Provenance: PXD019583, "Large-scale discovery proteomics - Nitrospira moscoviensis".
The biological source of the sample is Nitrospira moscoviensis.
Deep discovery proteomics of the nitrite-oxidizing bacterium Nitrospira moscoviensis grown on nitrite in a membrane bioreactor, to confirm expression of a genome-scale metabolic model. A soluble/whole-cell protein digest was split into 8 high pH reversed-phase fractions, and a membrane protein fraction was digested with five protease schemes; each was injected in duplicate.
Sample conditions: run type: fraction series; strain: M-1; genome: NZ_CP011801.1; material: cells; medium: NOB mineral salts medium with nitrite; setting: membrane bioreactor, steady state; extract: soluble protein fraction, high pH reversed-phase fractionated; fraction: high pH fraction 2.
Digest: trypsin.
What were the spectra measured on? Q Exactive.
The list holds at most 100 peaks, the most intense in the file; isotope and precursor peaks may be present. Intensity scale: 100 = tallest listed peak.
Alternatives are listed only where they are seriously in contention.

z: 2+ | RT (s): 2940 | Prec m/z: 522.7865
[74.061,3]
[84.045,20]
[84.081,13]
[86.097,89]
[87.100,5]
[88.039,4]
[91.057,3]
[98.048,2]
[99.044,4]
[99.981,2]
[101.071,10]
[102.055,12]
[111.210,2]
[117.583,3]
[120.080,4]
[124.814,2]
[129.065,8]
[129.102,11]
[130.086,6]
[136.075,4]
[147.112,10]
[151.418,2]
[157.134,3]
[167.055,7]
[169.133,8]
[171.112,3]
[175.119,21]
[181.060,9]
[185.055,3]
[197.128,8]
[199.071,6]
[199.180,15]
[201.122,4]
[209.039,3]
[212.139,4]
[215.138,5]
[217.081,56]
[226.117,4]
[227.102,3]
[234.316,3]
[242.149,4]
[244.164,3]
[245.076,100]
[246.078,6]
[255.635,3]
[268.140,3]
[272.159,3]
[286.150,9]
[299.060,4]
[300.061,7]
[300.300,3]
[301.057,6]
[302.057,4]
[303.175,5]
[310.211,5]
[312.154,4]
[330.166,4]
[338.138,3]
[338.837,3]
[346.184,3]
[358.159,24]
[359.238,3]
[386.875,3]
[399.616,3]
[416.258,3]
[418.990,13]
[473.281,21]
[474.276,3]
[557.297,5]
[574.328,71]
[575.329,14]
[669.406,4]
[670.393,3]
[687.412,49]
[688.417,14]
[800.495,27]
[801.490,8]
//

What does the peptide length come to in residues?
Residues: 9.

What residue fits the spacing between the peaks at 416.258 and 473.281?
The gap is 57.023, which matches glycine (G), residue mass 57.021.

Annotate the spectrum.
175.119 is y1+; 303.175 is y2+; 416.258 is y3+; 473.281 is y4+; 574.328 is y5+; 687.412 is y6+; 800.495 is y7+; 245.076 is b2+; 358.159 is b3+; 286.150 is y2-NH3+; 557.297 is y5-NH3+; 669.406 is y6-H2O+; 88.039 is a1+; 217.081 is a2+; 330.166 is a3+; 171.112 is int(GL); 197.128 is int(LT-H2O); 215.138 is int(LT); 242.149 is int(LQ); 272.159 is int(LTG); 74.061 is imm T; 84.045 is imm E-H2O; 86.097 is imm L/I; 101.071 is imm Q; 102.055 is imm E; 87.100 is imm L/I isotope; 246.078 is b2+ isotope; 575.329 is y5+ isotope; 688.417 is y6+ isotope

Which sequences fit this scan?
DELLTGLQR (high)

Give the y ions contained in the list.
y1, y2, y3, y4, y5, y6 and y7.

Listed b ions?
b2 and b3.

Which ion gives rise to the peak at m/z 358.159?
The annotation at m/z 358.159 is b3+, which stands for the first 3 residues (DEL), charge 1+.